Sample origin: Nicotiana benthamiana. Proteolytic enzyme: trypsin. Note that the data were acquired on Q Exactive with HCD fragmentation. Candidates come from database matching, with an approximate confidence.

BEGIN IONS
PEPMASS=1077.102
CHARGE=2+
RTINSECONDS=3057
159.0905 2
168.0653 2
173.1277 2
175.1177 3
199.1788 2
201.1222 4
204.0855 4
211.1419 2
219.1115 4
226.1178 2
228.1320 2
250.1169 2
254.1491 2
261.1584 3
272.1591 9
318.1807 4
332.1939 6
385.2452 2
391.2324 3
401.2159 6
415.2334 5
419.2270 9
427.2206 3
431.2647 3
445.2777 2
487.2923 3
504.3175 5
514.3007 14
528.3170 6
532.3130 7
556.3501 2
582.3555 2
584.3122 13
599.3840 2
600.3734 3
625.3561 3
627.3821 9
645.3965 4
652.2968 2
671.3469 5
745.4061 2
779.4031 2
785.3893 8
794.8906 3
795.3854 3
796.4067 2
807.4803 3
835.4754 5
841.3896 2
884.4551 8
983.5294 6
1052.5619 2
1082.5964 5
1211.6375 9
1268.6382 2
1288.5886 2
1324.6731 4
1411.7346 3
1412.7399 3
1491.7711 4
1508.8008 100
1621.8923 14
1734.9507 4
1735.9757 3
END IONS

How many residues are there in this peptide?
Its length is 20 residues.

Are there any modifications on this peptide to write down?
No reportable modification.

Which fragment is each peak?
175.1177 y1 +R, 584.3122 y5, 671.3469 y6 +S, 785.3893 y7 +N, 884.4551 y8 +V, 983.5294 y9 +V, 1082.5964 y10 +V, 1211.6375 y11 +E, 1411.7346 y13 +SI, 1508.8008 y14 +P, 1621.8923 y15 +L, 1734.9507 y16 +L, 201.1222 b2 +TV, 272.1591 b3 +A, 419.2270 b4 +F, 532.3130 b5 +L, 645.3965 b6 +L, 1491.7711 y14-NH3, 254.1491 b3-H2O, 401.2159 b4-H2O, 514.3007 b5-H2O, 627.3821 b6-H2O, 173.1277 a2, 391.2324 a4, 504.3175 a5, 211.1419 internal LP, 219.1115 internal AF, 261.1584 internal FL, 318.1807 internal VAF, 332.1939 internal AFL, 427.2206 internal PSIE, 431.2647 internal VAFL, 445.2777 internal AFLL, 625.3561 internal PSIEVV, 1412.7399 y13 M+1

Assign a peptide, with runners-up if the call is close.
TVAFLLPSIEVVVNSPPNTR
Estimated probability: 99%